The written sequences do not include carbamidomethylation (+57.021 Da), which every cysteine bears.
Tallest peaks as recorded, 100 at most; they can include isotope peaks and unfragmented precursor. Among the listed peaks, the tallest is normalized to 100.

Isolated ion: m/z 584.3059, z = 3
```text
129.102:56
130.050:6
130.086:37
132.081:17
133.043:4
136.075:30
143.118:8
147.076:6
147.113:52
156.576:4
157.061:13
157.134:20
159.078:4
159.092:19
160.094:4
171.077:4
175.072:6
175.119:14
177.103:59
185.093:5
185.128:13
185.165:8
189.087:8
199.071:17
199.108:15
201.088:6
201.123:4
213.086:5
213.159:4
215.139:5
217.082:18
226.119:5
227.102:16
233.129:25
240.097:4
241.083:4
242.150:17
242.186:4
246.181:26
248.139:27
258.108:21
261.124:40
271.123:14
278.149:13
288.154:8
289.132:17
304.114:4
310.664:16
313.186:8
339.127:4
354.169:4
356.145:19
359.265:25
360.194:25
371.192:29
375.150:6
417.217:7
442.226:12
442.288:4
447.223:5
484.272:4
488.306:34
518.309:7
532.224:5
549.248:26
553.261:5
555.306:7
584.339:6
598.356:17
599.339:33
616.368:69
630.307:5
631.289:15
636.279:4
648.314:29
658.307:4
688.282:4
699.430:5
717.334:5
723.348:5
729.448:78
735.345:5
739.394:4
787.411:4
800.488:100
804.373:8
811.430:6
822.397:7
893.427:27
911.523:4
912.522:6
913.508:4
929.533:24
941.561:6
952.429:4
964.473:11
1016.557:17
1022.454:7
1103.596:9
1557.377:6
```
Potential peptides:
* CKPYVSSEALQELVK (99%)
Modified residues: only the fixed ones
Elemental formula: C77H127N19O25S
Theoretical neutral mass: 1749.8971 Da
Mass error: -0.7 ppm
Bonds covered: 12 of 14
Protein match: Peptide hydrolase (BJF96_g2107, A0A2J8CBT3)
Neutral mass: 1749.896 Da
Labelled peaks: 129.102 y1-H2O+, 130.086 y1-NH3+, 133.043 a1+, 136.075 immonium Y, 147.076 internal SS-CO, 147.113 y1+, 157.061 internal SS-H2O, 157.134 internal AL-CO, 175.072 internal SS, 185.128 internal AL, 185.165 internal LV-CO, 189.087 internal SE-CO, 199.071 internal SE-H2O, 201.088 internal EA, 213.159 internal LV, 217.082 internal SE, 233.129 internal PY-CO, 240.097 internal QE-H2O, 242.150 internal LQ, 246.181 y2+, 258.108 internal QE, 261.124 internal PY, 271.123 b2-H2O+, 289.132 b2+, 304.114 internal SSE, 313.186 internal ALQ, 359.265 y3+, 360.194 internal PYV, 371.192 internal LQE, 375.150 internal SSEA, 442.226 internal EALQ, 447.223 internal PYVS, 484.272 internal LQEL, 488.306 y4+, 532.224 b4-NH3+, 549.248 b4+, 598.356 y5-H2O+, 599.339 y5-NH3+, 616.368 y5+, 630.307 b5-H2O+, 631.289 b5-NH3+, 648.314 b5+, 717.334 b6-H2O+, 729.448 y6+, 735.345 b6+, 800.488 y7+, 804.373 b7-H2O+, 911.523 y8-H2O+, 929.533 y8+, 1016.557 y9+, 1022.454 b9+, 1103.596 y10+

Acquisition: The sample was taken from Verticillium dahliae JR2. Experimental condition: strain: JR2; material: mycelium; medium: simulated xylem medium; time: 2 days; extract: GFP pull-down eluate. The digestion used trypsin. Mass spectrometer: Q Exactive HF. Fragment m/z values are singly charged equivalents where a charge could be assigned, and as recorded otherwise.